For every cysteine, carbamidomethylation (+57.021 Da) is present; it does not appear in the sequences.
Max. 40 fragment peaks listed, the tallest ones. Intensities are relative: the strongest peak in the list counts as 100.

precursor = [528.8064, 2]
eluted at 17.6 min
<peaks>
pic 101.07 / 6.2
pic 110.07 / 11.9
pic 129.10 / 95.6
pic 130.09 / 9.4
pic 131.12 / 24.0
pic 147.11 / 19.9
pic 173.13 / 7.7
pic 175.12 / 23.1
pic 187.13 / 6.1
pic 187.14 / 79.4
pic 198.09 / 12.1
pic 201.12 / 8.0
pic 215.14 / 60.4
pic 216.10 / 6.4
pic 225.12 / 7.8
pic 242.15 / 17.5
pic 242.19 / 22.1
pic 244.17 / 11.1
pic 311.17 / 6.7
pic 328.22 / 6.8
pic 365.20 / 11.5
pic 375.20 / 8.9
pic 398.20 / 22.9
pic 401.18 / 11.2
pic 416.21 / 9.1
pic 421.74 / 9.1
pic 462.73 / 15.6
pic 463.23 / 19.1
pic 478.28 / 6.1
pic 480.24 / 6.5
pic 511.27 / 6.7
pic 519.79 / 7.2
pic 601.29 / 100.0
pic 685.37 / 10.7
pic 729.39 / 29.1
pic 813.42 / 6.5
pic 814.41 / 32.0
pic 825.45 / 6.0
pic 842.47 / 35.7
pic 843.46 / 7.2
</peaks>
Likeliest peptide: TLLKPENGGK, confident
Mods: none
Formula: C46H81N13O15
Mass error: +0.7 ppm
Intensity explained: 62%
Bonds covered: 6 of 9
Protein: Alkaline/neutral invertase (AXG93_2528s2080, A0A176WNW2)
Residues: 322-331
Measured neutral mass: 1055.598 Da
Residues whose order the peaks leave open: P5-E6, N7-G9
Marked peaks: 129.10 y1-H2O; 130.09 y1-NH3; 147.11 y1; 187.14 a2; 215.14 b2; 242.19 int(LK); 328.22 b3; 365.20 y7++; 375.20 y4; 421.74 y8++; 478.28 y9++; 601.29 y6; 729.39 y7; 825.45 y8-NH3; 842.47 y8

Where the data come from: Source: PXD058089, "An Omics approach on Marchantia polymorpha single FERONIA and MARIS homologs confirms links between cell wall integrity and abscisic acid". Material from Marchantia polymorpha was analysed. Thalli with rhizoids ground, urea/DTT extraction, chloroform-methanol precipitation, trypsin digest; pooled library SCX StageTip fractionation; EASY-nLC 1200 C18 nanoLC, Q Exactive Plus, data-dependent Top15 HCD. Sample details: run type: fraction series; material: thallus with rhizoids; pooled conditions: Tak-1, Tak-2, Mpfer-1, Mpmri-1; extract: strong cation exchange fractionation; fraction: SCX fraction 7. Proteins were proteolysed with trypsin. Instrument: Q Exactive Plus, HCD.